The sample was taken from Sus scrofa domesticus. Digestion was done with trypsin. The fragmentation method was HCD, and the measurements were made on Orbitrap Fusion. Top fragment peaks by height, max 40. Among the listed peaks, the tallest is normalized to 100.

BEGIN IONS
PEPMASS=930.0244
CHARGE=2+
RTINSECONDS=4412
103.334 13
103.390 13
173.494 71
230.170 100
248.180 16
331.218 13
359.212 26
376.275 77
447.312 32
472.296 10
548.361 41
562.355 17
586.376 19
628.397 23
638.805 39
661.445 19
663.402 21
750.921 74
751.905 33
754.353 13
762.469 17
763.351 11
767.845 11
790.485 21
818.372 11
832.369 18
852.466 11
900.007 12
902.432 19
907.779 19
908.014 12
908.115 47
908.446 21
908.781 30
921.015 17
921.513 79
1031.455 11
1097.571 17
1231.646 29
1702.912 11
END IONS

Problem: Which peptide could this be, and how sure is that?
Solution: [TMT6plex]-ELRPNEEVTWK[TMT6plex] (confidence 99%)

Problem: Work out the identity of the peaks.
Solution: y(1) = 376.275; y(2) = 562.355; y(3) = 663.402; y(4) = 762.469; y(8) = 1231.646; y(10)^2 = 750.921; b(1) = 359.212; b(2) = 472.296; b(3) = 628.397; b(7) = 1097.571; a(1) = 331.218; prec-H2O^2 = 921.015; prec-NH3^2 = 921.513; intact tag = 230.170

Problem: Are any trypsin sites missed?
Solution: It has none.

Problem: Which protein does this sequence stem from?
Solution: NADH dehydrogenase [ubiquinone] 1 beta subcomplex subunit 1 (A0A480JM54), residues 96 to 106; number of other genes with the same peptide: 2.

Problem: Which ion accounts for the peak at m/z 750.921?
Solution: m/z 750.921 is due to y(10)^2, that is, the last 10 residues (LRPNEEVTWK), charge 2+.

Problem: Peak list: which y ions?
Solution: y1, y2, y3, y4, y8 and y10.